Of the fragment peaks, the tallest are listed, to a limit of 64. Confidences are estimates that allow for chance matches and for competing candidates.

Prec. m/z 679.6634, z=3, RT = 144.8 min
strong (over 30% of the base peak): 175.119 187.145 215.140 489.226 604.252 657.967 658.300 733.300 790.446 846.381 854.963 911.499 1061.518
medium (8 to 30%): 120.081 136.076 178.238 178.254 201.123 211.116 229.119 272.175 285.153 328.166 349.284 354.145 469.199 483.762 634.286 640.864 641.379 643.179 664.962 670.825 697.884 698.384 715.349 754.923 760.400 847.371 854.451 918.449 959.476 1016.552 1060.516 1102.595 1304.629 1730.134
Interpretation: VGGFGDTVPFTLIEN(deam)GC(cam)PR (99%)
Modifications: deamidation on N15 and carbamidomethylation on C17
Monoisotopic mass: 2035.9673 Da
Matched intensity: 38%
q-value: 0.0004
Taxon: Caenorhabditis elegans
Stretches of unproven order: V1-T7, P9-F10, G16-C17
Ions assigned: Imm-F 120.081, y1 175.119, y2 272.175, y4 489.226, y5 604.252, b7 634.286, b8-H2O 715.349, y6 733.300, y7 846.381, y8 959.476, y9 1060.516, y9 isotope 1061.518, y11 1304.629

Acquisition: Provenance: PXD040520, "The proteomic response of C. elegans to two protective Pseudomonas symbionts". Sample origin: Caenorhabditis elegans. Sample conditions: material: whole body; genotype: wild type; treatment: Escherichia coli OP50 (control); time: 12 h post L4 (young adult); medium: peptone-free medium plates. Digestion: trypsin. The spectra come from Orbitrap Fusion Lumos, and fragmentation was by HCD.